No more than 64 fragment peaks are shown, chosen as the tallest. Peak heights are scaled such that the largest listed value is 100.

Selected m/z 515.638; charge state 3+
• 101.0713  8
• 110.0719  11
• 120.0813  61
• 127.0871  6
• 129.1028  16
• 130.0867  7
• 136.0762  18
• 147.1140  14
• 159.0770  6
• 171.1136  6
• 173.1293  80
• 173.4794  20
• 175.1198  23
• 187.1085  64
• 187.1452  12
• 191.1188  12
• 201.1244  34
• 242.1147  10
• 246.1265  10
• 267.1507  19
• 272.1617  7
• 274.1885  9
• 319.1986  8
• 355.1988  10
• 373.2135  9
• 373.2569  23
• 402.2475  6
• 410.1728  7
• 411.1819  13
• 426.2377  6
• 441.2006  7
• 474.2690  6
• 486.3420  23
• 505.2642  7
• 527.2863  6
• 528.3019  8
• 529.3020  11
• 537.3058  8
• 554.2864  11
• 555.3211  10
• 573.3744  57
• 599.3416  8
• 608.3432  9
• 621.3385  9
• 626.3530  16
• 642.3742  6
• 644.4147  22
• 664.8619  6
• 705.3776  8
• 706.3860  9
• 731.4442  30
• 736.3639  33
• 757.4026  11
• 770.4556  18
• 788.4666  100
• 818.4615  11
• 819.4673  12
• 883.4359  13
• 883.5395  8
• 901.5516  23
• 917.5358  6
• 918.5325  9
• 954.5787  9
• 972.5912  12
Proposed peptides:
#1 TVASTLALGSASLVVR (98%)
PTMs: none
Monoisotopic mass: 1543.8934 Da
Intensity explained: 48%
Cleavages seen: 12 of 15
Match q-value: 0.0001
Protein match: Methyl-accepting chemotaxis protein (DVU_1869, Q72AX1)
Location: 75-90
Organism: Nitratidesulfovibrio vulgaris
Residues the ladder does not order: T1-V2, S4-L6
Peak identities:
- internal AS, 159.0770
- internal VA, 171.1136
- a2, 173.1293
- y1, 175.1198
- b2, 201.1244
- b3, 272.1617
- y2, 274.1885
- y3, 373.2569
- y4, 486.3420
- b6-H2O, 555.3211
- y5, 573.3744
- b7-H2O, 626.3530
- y6, 644.4147
- y7, 731.4442
- y8-H2O, 770.4556
- y8, 788.4666
- y9-H2O, 883.5395
- y9, 901.5516
- y10-H2O, 954.5787
- y10, 972.5912
Likely co-fragmented peptide: DVC(cam)IHVISLADTAK, 3+, precursor 514.60. Ions: y1 147.1140, y3 319.1986, y5 505.2642, y7 705.3776, y8 818.4615, y9 917.5358

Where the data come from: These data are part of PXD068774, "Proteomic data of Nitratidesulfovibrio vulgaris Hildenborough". Biological source: Nitratidesulfovibrio vulgaris str. Hildenborough. enzyme=trypsin. The measurements used Orbitrap Fusion as the mass spectrometer and HCD for fragmentation.